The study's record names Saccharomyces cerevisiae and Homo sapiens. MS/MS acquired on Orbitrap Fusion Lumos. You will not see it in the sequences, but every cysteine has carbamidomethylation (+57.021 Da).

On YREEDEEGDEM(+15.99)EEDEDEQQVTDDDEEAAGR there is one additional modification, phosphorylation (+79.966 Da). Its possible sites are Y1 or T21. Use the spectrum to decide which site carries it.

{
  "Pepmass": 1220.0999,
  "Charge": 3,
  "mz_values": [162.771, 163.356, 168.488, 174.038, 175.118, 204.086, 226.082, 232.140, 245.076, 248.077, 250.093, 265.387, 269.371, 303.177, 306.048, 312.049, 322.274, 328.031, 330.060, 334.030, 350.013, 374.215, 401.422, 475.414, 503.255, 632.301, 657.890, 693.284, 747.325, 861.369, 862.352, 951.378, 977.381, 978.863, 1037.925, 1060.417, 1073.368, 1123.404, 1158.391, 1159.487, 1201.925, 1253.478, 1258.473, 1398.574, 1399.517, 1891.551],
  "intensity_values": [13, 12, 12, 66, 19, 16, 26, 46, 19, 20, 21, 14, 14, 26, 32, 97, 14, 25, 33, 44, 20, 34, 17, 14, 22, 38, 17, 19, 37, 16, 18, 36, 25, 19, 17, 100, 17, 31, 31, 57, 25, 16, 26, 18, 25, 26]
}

The location is T21: YREEDEEGDEM(+15.99)EEDEDEQQVT(+79.97)DDDEEAAGR. Checked against b7 at 951.378, b9 at 1123.404 and y10 at 1158.391: T21 fits, no fit for Y1.

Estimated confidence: 0.99
Ions assigned:
175.12 → y1
232.14 → y2
245.08 → int ED
303.18 → y3
374.22 → y4
503.26 → y5
632.30 → y6
693.28 → b5
747.33 → y7
862.35 → y8
951.38 → b7
977.38 → y9
1060.42 → y10-H3PO4
1073.37 → b17²⁺
1123.40 → b9
1158.39 → y10
1159.49 → y11-H3PO4